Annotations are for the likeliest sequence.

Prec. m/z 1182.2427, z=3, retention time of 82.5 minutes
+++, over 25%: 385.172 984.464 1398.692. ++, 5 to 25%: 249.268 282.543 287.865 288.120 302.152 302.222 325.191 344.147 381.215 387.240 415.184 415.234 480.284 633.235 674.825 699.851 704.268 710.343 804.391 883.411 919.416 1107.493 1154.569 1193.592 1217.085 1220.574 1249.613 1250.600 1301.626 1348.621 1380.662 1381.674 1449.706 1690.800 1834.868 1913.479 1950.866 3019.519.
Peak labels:
m/z 381.215: y(3) +FSK
m/z 480.284: y(4) +V
m/z 883.411: y(8)
m/z 984.464: y(9) +T
m/z 1154.569: y(11) +GI
m/z 1301.626: y(12) +F
m/z 1398.692: y(13) +P
m/z 699.851: y(13)^2
m/z 344.147: b(3) +DVE
m/z 633.235: b(6) +SDS
m/z 704.268: b(7) +A
m/z 1107.493: b(10) +KQF
m/z 1220.574: b(11) +L
m/z 1348.621: b(12) +Q
m/z 674.825: b(12)^2
m/z 710.343: b(13)^2 +A
m/z 1690.800: b(16) +AEA
m/z 1380.662: y(13)-H2O
m/z 1381.674: y(13)-NH3
m/z 302.152: int(PFG)
m/z 415.184: int(AIDD)
m/z 415.234: int(IPFG)
Ranked matches:
* DVESDSAKQFLQAAEAIDDIPFGITSNSDVFSK (high)
PTMs: none
Chemical formula: C155H238N38O57
Intensity explained: 65%
Backbone bonds with an ion: 15 of 32
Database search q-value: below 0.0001
Protein: Protein disulfide-isomerase (P4HB, P07237)
Residues: 163-195
Organism: Homo sapiens
Observed mass: 3543.706 Da

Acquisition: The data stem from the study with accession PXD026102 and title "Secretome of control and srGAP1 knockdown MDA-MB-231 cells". The sample under study is from Homo sapiens. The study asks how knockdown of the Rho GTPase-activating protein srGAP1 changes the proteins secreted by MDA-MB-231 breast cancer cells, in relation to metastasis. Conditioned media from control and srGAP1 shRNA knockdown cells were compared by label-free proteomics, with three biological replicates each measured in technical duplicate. Recorded for this sample: strain: MDA-MB-231; material: conditioned medium (secretome); health: breast cancer; time: 48 h conditioning. Protein digestion was performed with trypsin. Note that the instrument was Q Exactive HF.